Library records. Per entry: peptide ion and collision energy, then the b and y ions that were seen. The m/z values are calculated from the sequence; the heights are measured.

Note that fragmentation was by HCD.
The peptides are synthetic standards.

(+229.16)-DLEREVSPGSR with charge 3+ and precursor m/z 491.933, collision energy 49
175.119 62 y1
208.616 9 y4^2+
262.151 7 y2
319.172 17 y3
345.197 100 b1
372.216 20 b4^2+
416.225 44 y4
436.737 17 b5^2+
444.238 5 y8^2+
458.281 43 b2
503.257 26 y5
529.788 7 b7^2+
565.302 5 y10^2+
578.314 1 b8^2+
587.324 29 b3
602.326 14 y6
731.368 8 y7

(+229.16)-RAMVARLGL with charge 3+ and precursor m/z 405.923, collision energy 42
132.102 72 y1
189.123 55 y2
193.639 91 b1^2+
229.158 19 b2^2+
229.658 3 y4^2+
294.678 43 b3^2+
302.207 12 y3
344.212 48 b4^2+
379.731 64 b5^2+
380.231 20 y7^2+
386.271 9 b1
457.308 4 b2
457.781 3 b6^2+
458.309 17 y4
529.346 100 y5
588.349 10 b3
628.414 59 y6
687.417 14 b4
758.454 20 b5
759.455 23 y7
830.492 22 y8

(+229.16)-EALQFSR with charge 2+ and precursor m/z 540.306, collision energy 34
175.119 68 y1
262.151 7 y2
359.213 40 b1
409.219 10 y3
430.250 38 b2
537.278 10 y4
543.334 72 b3
650.362 13 y5
671.393 100 b4
721.399 49 y6
818.461 36 b5
905.493 28 b6

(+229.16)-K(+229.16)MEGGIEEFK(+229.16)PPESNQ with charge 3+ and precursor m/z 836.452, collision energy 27
147.076 13 y1
261.119 3 y2
294.218 2 b1^2+
348.151 1 y3
424.259 8 b3^2+
481.281 4 b5^2+
537.823 9 b6^2+
574.247 4 y5
587.428 2 b1
602.344 14 b7^2+
666.865 18 b8^2+
671.299 74 y6
740.400 9 b9^2+
904.533 2 b4
919.028 100 b10^2+
967.555 3 b11^2+
1028.557 6 y7
1074.638 2 b6
1080.603 4 b13^2+
1124.119 3 b14^2+
1175.626 9 y8
1181.140 9 b15^2+
1304.668 3 y9
1433.711 1 y10

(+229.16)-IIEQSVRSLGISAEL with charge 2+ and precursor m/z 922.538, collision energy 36
132.102 6 y1
261.145 5 y2
343.254 100 b1
456.338 38 b2
528.324 17 b7^2+
571.840 6 b8^2+
585.381 30 b3
628.382 6 b9^2+
656.893 20 b10^2+
713.440 30 b4
756.951 25 b12^2+
792.470 17 b13^2+
800.472 22 b5
856.991 36 b14^2+
899.540 14 b6
945.536 8 y9
1044.605 5 y10
1055.641 6 b7
1131.637 8 y11
1259.695 19 y12
1312.779 5 b10
1388.738 23 y13
1501.822 28 y14

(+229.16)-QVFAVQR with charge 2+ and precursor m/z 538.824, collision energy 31
175.119 91 y1
303.178 8 y2
358.229 53 b1
402.246 3 y3
457.297 36 b2
473.283 11 y4
604.366 37 b3
620.352 37 y5
675.403 100 b4
719.420 54 y6
774.471 77 b5
902.530 45 b6